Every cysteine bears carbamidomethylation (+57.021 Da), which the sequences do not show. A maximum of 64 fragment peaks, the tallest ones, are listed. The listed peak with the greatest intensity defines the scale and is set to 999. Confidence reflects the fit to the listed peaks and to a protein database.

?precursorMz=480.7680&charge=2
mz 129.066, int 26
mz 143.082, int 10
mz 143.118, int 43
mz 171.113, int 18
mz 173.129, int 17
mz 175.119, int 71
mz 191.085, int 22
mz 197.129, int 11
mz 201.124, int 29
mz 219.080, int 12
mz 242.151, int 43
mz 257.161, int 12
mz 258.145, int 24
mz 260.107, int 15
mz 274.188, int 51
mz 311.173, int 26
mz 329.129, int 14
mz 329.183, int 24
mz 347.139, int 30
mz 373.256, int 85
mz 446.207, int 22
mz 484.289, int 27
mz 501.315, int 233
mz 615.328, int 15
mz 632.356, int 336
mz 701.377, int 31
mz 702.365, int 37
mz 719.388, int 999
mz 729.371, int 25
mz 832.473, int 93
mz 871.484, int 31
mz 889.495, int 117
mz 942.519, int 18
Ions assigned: 175.119 y1, 274.188 y2, 373.256 y3, 501.315 y4, 632.356 y5, 719.388 y6, 832.473 y7, 889.495 y8, 129.066 b2, 242.151 b3, 329.183 b4, 257.161 y2-NH3, 484.289 y4-NH3, 615.328 y5-NH3, 701.377 y6-H2O, 702.365 y6-NH3, 871.484 y8-H2O, 311.173 b4-H2O, 143.118 GL-CO internal, 171.113 GL internal, 173.129 LS-CO internal, 191.085 SM-CO internal, 201.124 LS internal, 219.080 SM internal, 258.145 GLS internal, 260.107 MQ internal, 329.129 SMQ-H2O internal, 347.139 SMQ internal, 446.207 SMQV internal
Call: AGLSMQVVR, probability 0.99
PTMs: none
Chemical formula: C40H73N13O12S
Monoisotopic mass: 959.5222 Da
Precursor error: -0.8 ppm
Share of listed intensity explained: 97%
Backbone bonds with an ion: 8 of 8
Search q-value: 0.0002
Residues the ladder does not order: none

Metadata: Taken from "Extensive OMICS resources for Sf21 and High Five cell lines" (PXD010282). Organisms in this study: Spodoptera frugiperda and Trichoplusia ni. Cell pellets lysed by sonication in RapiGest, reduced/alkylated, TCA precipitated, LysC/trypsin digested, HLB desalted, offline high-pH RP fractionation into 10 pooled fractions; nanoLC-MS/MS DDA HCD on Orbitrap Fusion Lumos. Sample conditions: strain: High Five; material: cells; extract: tryptic peptides, high pH reversed-phase prefractionated; method: MaxQuant Andromeda peak list, HCD FTMS. The proteins were cleaved with trypsin. These are deconvoluted peaks, so an ion of higher charge, the precursor included, can appear at its 1+ m/z.